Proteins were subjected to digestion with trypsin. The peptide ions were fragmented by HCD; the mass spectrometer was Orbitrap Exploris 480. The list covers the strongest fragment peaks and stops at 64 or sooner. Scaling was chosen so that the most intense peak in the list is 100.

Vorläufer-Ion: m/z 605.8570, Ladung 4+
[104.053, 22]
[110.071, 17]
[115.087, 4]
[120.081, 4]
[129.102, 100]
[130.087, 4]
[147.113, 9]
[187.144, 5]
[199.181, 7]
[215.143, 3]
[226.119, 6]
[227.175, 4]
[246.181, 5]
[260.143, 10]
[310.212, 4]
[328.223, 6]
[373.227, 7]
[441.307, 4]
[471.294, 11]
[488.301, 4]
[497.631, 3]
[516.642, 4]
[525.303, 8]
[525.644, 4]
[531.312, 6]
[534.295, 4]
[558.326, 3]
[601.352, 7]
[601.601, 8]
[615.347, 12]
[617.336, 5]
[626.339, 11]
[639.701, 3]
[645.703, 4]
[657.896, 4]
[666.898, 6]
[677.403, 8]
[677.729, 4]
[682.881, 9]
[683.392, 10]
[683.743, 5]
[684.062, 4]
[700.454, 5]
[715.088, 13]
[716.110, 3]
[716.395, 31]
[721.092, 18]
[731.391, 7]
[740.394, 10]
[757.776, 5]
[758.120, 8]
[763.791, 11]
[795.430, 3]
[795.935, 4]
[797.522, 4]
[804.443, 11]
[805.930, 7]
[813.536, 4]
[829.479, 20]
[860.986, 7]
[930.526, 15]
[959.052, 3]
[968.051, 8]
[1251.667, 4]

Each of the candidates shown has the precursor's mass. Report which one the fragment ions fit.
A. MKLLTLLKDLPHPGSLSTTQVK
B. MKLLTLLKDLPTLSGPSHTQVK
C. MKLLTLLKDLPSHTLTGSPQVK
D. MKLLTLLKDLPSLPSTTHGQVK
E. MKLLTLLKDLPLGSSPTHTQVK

Best fit: C

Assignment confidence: high, 99%
Assigned peaks: {"y1-H2O+": 129.102, "y7+": 716.395, "Imm-M": 104.053, "y8+": 829.479, "y20+++": 721.092, "Imm-H": 110.071, "y9+": 930.526, "y6+": 615.347, "y15++": 804.443, "y12++": 626.339, "y4+": 471.294, "y21+++": 763.791, "y14++": 740.394, "b2+": 260.143, "y19+++": 683.392, "y1+": 147.113, "y13++": 682.881, "parent-NH3++++": 601.601, "y18++": 968.051, "parent-H2O++++": 601.352, "b3+": 373.227, "int. LL-CO": 199.181, "y14-H2O++": 731.391, "y16++": 860.986, "b14+++": 531.312, "int. LLT": 328.223, "int. PQ": 226.119, "y12-H2O++": 617.336, "y2+": 246.181, "y18+++": 645.703, "int. LL": 227.175, "y10++": 534.295, "y15-NH3++": 795.935, "y12+": 1251.667, "int. LLT-H2O": 310.212, "int. LLTL": 441.307, "y1-NH3+": 130.087, "y15-H2O++": 795.430, "y18-H2O++": 959.052, "y5+": 558.326, "b13+++": 497.631}